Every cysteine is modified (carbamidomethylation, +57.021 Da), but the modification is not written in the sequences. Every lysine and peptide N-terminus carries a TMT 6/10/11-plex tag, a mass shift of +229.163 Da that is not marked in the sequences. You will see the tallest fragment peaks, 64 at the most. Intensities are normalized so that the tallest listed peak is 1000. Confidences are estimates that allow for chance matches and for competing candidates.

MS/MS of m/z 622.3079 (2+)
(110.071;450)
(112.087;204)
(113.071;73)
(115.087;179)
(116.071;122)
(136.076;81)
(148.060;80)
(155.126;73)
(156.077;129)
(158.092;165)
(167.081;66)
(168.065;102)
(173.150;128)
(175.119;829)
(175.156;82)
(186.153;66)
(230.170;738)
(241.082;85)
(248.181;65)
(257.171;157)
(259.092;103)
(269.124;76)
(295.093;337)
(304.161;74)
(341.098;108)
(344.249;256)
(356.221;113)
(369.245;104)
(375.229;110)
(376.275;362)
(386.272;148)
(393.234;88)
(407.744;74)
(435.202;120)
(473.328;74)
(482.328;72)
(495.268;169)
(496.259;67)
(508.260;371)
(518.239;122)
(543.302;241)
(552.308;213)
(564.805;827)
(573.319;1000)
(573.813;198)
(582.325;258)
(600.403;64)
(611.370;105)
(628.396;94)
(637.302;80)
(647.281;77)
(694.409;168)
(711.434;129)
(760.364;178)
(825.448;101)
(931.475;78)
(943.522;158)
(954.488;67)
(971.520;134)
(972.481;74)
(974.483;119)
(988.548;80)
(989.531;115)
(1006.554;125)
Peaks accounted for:
y1	175.119
y2	304.161
y3	435.202
b1	386.272
b3	628.396
y1-NH3	158.092
y4-H3PO4	518.239
y5-H3PO4	647.281
y6-H3PO4	760.364
b2-NH3	482.328
b3-NH3	611.370
b4-H3PO4	711.434
b4-H3PO4++	356.221
b6-H3PO4	971.520
a3	600.403
precursor-H3PO4++	573.319
R-NH3 immonium	112.087
intact tag	230.170
Putative peptide: RLET(ph)MER [0.99]
Chemical formula: C45[13C]4H88N14[15N]O18PS; Matched intensity: 38%; Bonds covered: 5 of 6; Source protein: Isoform 4 of Citron Rho-interacting kinase (CIT, O14578-4); Location: 706-712

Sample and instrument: The sample comes from Homo sapiens. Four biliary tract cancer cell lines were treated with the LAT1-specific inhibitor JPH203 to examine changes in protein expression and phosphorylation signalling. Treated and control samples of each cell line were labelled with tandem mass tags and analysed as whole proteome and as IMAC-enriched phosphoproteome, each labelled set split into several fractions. Experimental condition: strain: KKU-055; material: biliary tract cancer cells; extract: IMAC phosphopeptide enrichment. Enzyme used for proteolysis: trypsin. Acquisition was done on Q Exactive.